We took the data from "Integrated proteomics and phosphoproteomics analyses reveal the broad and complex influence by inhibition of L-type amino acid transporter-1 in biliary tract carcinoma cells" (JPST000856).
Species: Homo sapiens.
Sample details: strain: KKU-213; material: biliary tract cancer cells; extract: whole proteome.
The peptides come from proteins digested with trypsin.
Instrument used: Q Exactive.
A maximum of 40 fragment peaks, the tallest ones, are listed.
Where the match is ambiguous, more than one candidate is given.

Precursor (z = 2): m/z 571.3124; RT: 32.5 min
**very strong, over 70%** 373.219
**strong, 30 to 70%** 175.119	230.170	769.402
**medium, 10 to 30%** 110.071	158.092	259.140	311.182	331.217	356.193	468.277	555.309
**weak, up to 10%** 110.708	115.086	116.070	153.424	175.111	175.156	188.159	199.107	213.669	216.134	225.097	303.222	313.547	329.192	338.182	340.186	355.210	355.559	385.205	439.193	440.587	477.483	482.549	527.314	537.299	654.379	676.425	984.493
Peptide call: (+229.16)-THSVDPTR (prob. 99%)
Elemental formula: C45[13C]4H81N14[15N]O16 | Theoretical neutral mass: 1140.6090 Da | Intensity explained: 79% | Bond coverage: 6 of 7 | Protein: Palmitoyltransferase ZDHHC17 (ZDHHC17, Q8IUH5) | Residues: 201-208 | Protein's organism: Homo sapiens | Precursor neutral mass: 1140.610 Da | Stretches of unproven order: P6-T7
Peak assignments:
110.07,Imm-H
158.09,y1-NH3+
175.12,y1+
199.11,internal PT
225.10,internal HS
230.17,whole tag
259.14,y2-NH3+
303.22,a1+
331.22,b1+
355.21,y3-H2O+
356.19,y3-NH3+
373.22,y3+
385.21,b5++
439.19,internal HSVD
468.28,b2+
527.31,a3+
537.30,b3-H2O+
555.31,b3+
654.38,b4+
769.40,b5+